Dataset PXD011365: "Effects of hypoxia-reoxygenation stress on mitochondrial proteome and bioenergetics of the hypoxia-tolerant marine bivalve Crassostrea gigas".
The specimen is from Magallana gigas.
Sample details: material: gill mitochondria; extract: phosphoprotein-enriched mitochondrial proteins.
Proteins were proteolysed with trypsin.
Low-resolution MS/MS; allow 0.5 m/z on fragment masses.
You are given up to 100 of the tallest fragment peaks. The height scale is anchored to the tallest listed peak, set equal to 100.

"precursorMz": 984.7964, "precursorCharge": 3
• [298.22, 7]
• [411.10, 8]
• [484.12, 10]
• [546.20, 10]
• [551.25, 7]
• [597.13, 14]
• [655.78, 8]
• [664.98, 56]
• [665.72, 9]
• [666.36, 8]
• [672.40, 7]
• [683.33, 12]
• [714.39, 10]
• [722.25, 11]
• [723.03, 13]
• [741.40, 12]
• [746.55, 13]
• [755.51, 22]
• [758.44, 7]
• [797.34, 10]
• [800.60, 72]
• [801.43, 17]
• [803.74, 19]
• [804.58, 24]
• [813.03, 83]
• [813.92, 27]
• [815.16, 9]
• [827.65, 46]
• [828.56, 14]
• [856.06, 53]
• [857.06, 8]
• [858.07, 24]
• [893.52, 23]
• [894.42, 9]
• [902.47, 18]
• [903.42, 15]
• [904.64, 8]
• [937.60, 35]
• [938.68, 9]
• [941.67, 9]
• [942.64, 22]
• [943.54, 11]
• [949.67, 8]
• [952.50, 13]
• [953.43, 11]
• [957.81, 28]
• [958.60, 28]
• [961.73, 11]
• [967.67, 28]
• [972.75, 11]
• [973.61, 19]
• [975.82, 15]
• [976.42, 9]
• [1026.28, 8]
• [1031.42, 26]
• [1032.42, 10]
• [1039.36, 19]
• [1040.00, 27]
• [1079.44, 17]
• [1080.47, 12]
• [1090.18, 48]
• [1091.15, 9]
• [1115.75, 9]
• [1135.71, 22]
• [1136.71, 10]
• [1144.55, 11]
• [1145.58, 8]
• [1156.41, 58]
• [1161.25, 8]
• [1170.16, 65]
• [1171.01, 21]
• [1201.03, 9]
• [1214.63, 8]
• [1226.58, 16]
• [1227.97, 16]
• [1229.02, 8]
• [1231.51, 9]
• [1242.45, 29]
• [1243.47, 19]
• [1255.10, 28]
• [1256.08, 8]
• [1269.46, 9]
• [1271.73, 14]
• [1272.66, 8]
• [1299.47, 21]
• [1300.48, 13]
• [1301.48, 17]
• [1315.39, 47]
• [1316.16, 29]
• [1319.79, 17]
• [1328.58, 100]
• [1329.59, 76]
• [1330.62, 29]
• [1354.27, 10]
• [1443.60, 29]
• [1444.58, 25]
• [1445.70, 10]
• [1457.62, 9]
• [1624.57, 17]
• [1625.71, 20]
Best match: C(cam)YSSGKPNGQYGPIDPSLETSYGFLSK 99%
Chemical formula: C131H194N32O44S
Monoisotopic mass: 2951.3647 Da
Precursor error: +0.9 ppm
Backbone bonds with an ion: 15 of 26
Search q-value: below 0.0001
Labelled peaks: 1328.58 is y12; 813.03 is b15^2+; 1329.59 is y12 M+1; 664.98 is y12^2+; 856.06 is y16^2+; 1315.39 is y25^2+; 827.65 is y15^2+; 937.60 is y17^2+; 1242.45 is b11; 1443.60 is y13; 1031.42 is y9; 1444.58 is y13 M+1; 755.51 is b14^2+; 1135.71 is y21^2+; 1299.47 is b12; 1625.71 is b15 M+1; 1243.47 is b11 M+1; 902.47 is y8; 1079.44 is b10; 1624.57 is b15; 1227.97 is y23^2+; 1271.73 is y24^2+; 952.50 is b18-H2O^2+; 1300.48 is b12 M+1; 1080.47 is b10 M+1; 683.33 is b6; 722.25 is y13^2+; 961.73 is b18^2+; 1144.55 is y10; 1032.42 is y9 M+1; 714.39 is y6; 1231.51 is y11; 411.10 is b3; 1145.58 is y10 M+1; 1026.28 is b19^2+; 551.25 is y5